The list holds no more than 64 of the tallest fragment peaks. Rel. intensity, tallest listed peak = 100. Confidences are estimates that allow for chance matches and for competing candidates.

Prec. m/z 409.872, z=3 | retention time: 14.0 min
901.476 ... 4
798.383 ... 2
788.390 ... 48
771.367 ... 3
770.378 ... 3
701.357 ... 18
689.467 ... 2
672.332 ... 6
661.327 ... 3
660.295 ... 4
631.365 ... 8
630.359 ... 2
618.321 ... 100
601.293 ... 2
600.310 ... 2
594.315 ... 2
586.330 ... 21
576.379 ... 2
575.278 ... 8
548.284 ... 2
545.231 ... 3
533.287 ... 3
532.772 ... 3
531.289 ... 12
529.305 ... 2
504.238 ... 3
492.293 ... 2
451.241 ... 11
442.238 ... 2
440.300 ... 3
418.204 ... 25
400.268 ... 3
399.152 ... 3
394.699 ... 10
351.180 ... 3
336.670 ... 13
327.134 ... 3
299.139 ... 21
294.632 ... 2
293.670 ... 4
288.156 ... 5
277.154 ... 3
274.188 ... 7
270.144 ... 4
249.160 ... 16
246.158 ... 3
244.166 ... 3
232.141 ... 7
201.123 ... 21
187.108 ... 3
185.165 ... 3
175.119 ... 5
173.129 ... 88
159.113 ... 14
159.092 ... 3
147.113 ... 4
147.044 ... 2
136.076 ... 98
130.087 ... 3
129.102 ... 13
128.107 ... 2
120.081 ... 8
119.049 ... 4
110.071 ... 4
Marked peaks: 129.102 y1-H2O | 130.087 y1-NH3 | 136.076 imm Y | 147.113 y1 | 244.166 y2 | 293.670 y5++ | 299.139 a2 | 327.134 b2 | 351.180 y6++ | 394.699 y7++ | 400.268 y3 | 442.238 y8-H2O++ | 451.241 y8++ | 529.305 y4 | 532.772 y9++ | 586.330 y5 | 701.357 y6 | 770.378 y7-H2O | 771.367 y7-NH3 | 788.390 y7 | 901.476 y8
Putative IDs:
  YYLSDGERPK: almost certain
PTMs: none; Theoretical neutral mass: 1226.5932 Da; Bond coverage: 9 of 9; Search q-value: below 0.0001; From protein: FeS assembly protein SufB (Amuc_0488, B2UNV6); Protein positions: 93-102; Stretches of unproven order: none

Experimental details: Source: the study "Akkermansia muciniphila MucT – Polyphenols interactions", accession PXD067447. Sample species: Akkermansia muciniphila ATCC BAA-835. Recorded for this sample: strain: MucT (ATCC BAA-835); material: cells; medium: basal medium; treatment: vehicle control; time: 21 h. The digest was prepared with trypsin. Fragmentation by HCD; spectra measured on Orbitrap Exploris 480.